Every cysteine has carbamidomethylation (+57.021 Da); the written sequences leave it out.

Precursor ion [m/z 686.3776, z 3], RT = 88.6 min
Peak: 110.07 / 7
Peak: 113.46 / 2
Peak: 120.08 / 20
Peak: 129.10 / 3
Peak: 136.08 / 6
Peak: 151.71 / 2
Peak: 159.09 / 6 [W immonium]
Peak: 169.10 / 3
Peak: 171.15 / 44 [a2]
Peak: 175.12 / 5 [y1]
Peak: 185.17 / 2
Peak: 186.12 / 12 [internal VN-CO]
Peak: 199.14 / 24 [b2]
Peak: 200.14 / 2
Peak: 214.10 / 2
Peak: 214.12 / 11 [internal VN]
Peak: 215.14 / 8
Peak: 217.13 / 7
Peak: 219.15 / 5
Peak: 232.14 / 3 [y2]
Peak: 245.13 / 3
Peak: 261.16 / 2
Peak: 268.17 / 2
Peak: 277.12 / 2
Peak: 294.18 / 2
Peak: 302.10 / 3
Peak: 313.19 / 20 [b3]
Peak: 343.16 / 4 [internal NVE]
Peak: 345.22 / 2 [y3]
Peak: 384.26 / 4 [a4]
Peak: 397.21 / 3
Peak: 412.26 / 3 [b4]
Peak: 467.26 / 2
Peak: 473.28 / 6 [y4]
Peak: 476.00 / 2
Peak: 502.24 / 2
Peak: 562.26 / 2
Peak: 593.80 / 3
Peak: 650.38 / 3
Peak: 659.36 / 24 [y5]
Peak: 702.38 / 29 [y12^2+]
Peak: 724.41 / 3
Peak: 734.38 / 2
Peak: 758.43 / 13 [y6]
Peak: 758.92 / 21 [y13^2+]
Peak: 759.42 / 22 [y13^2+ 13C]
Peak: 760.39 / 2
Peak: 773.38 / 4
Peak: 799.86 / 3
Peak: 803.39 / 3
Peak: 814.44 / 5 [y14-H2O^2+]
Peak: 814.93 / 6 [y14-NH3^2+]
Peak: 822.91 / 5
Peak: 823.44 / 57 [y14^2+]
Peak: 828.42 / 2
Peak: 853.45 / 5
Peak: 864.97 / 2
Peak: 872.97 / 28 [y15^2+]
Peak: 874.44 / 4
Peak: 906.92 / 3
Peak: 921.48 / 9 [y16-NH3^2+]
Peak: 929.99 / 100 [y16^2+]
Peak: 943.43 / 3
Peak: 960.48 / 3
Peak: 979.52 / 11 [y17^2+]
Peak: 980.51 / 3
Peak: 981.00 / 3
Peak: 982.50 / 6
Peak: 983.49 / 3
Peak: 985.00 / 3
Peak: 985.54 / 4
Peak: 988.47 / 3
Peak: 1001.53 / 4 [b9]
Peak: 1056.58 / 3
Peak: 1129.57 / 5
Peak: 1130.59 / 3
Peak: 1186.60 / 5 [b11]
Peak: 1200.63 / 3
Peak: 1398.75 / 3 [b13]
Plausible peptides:
1) VVNVELPVEANLVWQLGR and a sodium ion in place of a proton (+21.982 Da), position not fixed by the fragments (probable, 90%)
Protein match: Heat shock protein 105 kDa (Hsph1, Q61699)
Position in protein: 592-609
Observed mass: 2056.111 Da

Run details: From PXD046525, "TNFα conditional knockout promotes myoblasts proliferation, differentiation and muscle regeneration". The sample derives from Mus musculus. Conditions of this sample: material: primary myoblasts; genotype: floxed control (Tnf flox); time: 2 days differentiation; extract: cytoplasmic protein fraction. Peptides were produced with trypsin as the protease. Acquisition: HCD on Orbitrap Exploris 480.